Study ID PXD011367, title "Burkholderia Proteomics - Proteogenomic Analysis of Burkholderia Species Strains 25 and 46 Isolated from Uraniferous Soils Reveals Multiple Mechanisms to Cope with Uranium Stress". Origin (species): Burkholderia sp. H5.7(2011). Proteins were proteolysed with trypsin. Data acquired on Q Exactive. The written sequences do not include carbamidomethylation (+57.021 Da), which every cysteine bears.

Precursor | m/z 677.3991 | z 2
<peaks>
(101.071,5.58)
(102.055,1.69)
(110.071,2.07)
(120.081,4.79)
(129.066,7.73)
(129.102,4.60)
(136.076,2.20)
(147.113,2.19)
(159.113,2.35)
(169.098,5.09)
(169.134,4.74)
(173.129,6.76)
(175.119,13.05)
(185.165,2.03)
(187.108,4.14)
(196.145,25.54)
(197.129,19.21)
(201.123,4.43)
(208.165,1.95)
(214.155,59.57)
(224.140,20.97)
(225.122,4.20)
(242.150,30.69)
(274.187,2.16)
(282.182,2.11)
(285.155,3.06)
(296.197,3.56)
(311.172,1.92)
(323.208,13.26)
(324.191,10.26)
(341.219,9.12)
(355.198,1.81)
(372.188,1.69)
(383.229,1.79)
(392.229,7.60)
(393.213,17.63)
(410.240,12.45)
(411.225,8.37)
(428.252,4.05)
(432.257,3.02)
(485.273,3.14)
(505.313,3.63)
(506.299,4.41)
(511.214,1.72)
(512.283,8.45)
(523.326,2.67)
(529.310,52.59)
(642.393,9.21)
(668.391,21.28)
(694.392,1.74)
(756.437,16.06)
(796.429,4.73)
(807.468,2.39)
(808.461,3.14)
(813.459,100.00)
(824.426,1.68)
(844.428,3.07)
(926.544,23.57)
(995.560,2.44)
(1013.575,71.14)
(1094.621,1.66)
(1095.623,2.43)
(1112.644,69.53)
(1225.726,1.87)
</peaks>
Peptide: QIVSIGNIPSAVR
Certainty: 0.99
Next best: none
Modifications: none | Calculated monoisotopic mass: 1352.7776 Da | Error: +4.5 ppm | Intensity explained: 82% | Cleavages seen: 11 of 12 | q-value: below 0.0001
Ions assigned: a1+ at 101.071, int(VS-CO) at 159.113, int(VS-H2O) at 169.098, int(SI-CO) at 173.129, y1+ at 175.119, int(VS) at 187.108, int(SI) at 201.123, a2+ at 214.155, b2-H2O+ at 224.140, b2-NH3+ at 225.122, b2+ at 242.150, y2+ at 274.187, int(IGN) at 285.155, b3-H2O+ at 323.208, b3-NH3+ at 324.191, b3+ at 341.219, int(PSAV) at 355.198, int(SIGN) at 372.188, b4-H2O+ at 410.240, b4-NH3+ at 411.225, b4+ at 428.252, y4+ at 432.257, y5-NH3+ at 512.283, b5-H2O+ at 523.326, y5+ at 529.310, y6+ at 642.393, p-H2O++ at 668.391, b7-H2O+ at 694.392, y7+ at 756.437, y8-NH3+ at 796.429, b8-H2O+ at 807.468, b8-NH3+ at 808.461, y8+ at 813.459, y9+ at 926.544, y10-H2O+ at 995.560, y10+ at 1013.575, y11-NH3+ at 1095.623, y11+ at 1112.644, y12+ at 1225.726